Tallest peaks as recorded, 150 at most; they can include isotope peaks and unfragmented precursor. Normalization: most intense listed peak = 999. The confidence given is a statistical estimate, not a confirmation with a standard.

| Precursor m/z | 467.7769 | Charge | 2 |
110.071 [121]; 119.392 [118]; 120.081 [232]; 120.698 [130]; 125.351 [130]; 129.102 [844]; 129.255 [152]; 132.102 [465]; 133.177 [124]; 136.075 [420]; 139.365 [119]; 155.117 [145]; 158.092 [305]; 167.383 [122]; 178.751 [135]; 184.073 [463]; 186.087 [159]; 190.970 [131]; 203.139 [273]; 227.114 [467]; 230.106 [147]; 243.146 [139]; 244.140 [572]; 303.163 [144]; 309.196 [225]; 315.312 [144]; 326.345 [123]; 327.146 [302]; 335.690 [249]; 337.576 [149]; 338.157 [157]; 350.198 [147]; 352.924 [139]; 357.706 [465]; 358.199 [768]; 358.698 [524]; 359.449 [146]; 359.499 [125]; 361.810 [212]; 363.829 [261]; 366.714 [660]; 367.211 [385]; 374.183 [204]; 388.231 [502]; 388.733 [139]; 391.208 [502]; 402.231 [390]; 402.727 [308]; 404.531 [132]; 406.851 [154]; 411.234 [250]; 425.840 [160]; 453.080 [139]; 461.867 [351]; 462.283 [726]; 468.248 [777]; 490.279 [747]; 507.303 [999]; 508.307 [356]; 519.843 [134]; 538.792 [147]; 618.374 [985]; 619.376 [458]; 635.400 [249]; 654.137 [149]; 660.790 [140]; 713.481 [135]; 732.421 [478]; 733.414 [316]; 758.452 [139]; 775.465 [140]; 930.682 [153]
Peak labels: 120.08 immonium F, 132.10 y(1), 203.14 y(2), 227.11 b(2)-NH3, 244.14 b(2), 357.71 b(6)-H2O++, 358.20 b(6)-NH3++, 358.70 b(6)-NH3++ M+1, 366.71 b(6)++, 374.18 b(3)-NH3, 391.21 b(3), 402.23 b(7)++, 462.28 a(4), 490.28 b(4), 618.37 b(5), 619.38 b(5) M+1, 732.42 b(6)
Best candidate: SRFVKNAL
Match confidence: almost certain
Not ruled out: nothing close
Formula: C42H71N13O11
Precursor mass error: -0.4 ppm
Matched intensity: 41%
Bonds covered: 6 of 7
Source protein: Nuclear nucleic acid-binding protein C1D (C1D, Q13901)
Protein positions: 115-122
Observed mass: 933.539 Da

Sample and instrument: The sample under study is from Homo sapiens. Recorded for this sample: material: peripheral blood mononuclear cells; clinical group: acute myeloid leukemia; extract: HLA-bound peptides (immunoprecipitation). No protease step here; the peptides were measured undigested. The spectra were recorded with HCD fragmentation.